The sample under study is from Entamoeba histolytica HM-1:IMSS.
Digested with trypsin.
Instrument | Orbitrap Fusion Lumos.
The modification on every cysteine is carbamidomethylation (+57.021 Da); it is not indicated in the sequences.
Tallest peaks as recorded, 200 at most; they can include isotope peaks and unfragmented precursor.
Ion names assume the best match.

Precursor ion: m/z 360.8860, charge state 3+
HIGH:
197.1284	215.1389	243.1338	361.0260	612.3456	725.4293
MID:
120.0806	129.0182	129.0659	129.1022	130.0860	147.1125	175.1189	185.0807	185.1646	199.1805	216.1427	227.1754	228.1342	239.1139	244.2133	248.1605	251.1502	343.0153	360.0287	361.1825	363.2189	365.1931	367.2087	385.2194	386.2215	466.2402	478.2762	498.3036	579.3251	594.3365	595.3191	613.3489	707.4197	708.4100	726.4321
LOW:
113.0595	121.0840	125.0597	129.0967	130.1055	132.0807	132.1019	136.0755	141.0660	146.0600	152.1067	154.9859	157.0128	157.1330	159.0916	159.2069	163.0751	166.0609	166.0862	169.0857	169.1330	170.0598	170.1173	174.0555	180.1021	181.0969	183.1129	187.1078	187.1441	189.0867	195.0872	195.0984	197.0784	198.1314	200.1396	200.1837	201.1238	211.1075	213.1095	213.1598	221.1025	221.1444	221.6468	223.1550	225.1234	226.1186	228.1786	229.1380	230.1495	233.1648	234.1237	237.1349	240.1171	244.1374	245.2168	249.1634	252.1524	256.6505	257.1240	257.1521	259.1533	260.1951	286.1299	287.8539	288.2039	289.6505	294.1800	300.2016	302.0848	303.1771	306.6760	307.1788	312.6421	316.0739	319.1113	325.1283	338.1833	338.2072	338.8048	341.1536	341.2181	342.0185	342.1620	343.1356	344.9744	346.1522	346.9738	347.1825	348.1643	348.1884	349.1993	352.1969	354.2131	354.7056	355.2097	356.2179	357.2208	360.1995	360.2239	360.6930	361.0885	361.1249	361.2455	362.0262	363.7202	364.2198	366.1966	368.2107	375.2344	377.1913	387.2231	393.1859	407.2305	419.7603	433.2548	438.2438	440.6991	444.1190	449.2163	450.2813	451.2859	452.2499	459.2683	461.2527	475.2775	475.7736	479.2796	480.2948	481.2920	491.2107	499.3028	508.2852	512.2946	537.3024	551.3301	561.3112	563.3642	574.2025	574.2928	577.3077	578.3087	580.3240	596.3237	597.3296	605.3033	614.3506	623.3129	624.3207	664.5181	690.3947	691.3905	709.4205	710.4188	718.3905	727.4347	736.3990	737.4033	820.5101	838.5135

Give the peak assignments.
m/z 215.1389: a2
m/z 725.4293: y6
m/z 612.3456: y5
m/z 243.1338: b2
m/z 385.2194: y3
m/z 199.1805: internal IL-CO
m/z 726.4321: y6 isotope
m/z 613.3489: y5 isotope
m/z 367.2087: y3-H2O
m/z 248.1605: y2
m/z 129.1022: y1-H2O
m/z 498.3036: y4
m/z 239.1139: internal HT
m/z 365.1931: internal NIH
m/z 147.1125: y1
m/z 707.4197: y6-H2O
m/z 228.1342: internal LN
m/z 595.3191: y5-NH3
m/z 216.1427: a2 isotope
m/z 478.2762: internal LNIH
m/z 363.2189: y6(2+)
m/z 130.0860: y1-NH3
m/z 251.1502: internal IH
m/z 594.3365: y5-H2O
m/z 227.1754: internal IL
m/z 708.4100: y6-NH3
m/z 466.2402: internal NIHT
m/z 386.2215: y3 isotope
m/z 727.4347: y6 2nd isotope
m/z 200.1396: internal LN-CO
m/z 480.2948: y4-H2O
m/z 499.3028: y4 isotope
m/z 596.3237: y5-NH3 isotope
m/z 363.7202: y6(2+) isotope
m/z 341.2181: internal ILN
m/z 419.7603: y7(2+)
m/z 225.1234: b2-H2O
m/z 230.1495: y2-H2O
m/z 338.2072: b3-H2O
m/z 614.3506: y5 2nd isotope
m/z 354.7056: y6-NH3(2+)
m/z 356.2179: b3
m/z 352.1969: internal IHT
m/z 368.2107: y3-H2O isotope
m/z 366.1966: internal NIH isotope
m/z 244.1374: b2 isotope
m/z 306.6760: y5(2+)
m/z 200.1837: internal IL-CO isotope
m/z 354.2131: y6-H2O(2+)
m/z 475.2775: y8-H2O(2+)
m/z 479.2796: internal LNIH isotope
m/z 249.1634: y2 isotope
m/z 223.1550: internal IH-CO
m/z 221.1025: internal HT-H2O
m/z 364.2198: y6(2+) 2nd isotope
m/z 240.1171: internal HT isotope
m/z 307.1788: y5(2+) isotope
m/z 387.2231: y3 2nd isotope
m/z 229.1380: internal LN isotope
m/z 597.3296: y5-NH3 2nd isotope
m/z 355.2097: y6-NH3(2+) isotope
m/z 228.1786: internal IL isotope
m/z 820.5101: y7-H2O
m/z 130.1055: y1-H2O isotope
m/z 838.5135: y7
m/z 357.2208: b3 isotope
m/z 252.1524: internal IH isotope

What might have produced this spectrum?
1. LEILNIHTK (99%)

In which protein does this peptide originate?
Cdc48-like protein, putative (EHI_176970, C4LY22), residues 377 to 385.

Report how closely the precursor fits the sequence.
Since the calculated m/z is 360.8852, the error works out to +2.1 ppm.

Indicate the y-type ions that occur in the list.
y1, y2, y3, y4, y5, y6 and y7.

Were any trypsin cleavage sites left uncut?
No missed sites.